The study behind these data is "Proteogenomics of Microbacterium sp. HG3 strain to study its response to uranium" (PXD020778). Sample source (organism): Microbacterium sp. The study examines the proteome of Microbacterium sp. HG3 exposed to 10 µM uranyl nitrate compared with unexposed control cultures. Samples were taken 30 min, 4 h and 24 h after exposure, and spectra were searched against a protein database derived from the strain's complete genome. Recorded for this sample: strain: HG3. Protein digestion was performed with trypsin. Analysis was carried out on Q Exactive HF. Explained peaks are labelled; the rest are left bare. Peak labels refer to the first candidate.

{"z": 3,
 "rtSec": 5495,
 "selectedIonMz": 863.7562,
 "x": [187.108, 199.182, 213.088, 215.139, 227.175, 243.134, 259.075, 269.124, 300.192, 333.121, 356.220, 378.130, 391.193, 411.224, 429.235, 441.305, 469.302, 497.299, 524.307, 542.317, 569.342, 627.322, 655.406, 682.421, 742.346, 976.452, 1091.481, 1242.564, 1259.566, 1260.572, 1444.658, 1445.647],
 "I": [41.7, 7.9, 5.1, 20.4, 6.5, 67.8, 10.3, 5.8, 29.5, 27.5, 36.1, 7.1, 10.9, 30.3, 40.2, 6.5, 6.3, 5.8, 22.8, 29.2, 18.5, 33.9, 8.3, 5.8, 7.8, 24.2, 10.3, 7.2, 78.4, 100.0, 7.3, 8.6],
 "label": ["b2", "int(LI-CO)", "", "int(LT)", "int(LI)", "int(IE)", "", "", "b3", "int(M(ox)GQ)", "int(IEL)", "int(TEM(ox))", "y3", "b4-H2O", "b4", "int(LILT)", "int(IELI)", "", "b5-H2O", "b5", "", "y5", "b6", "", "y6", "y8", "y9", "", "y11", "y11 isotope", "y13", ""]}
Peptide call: SVIELILTEM(ox)GQPADAYDHVTDR [0.99]
Modifications: oxidation on M10
Chemical formula: C111H177N29O40S
Calculated mass: 2588.2428 Da
Intensity explained: 91%
Bond coverage: 12 of 22
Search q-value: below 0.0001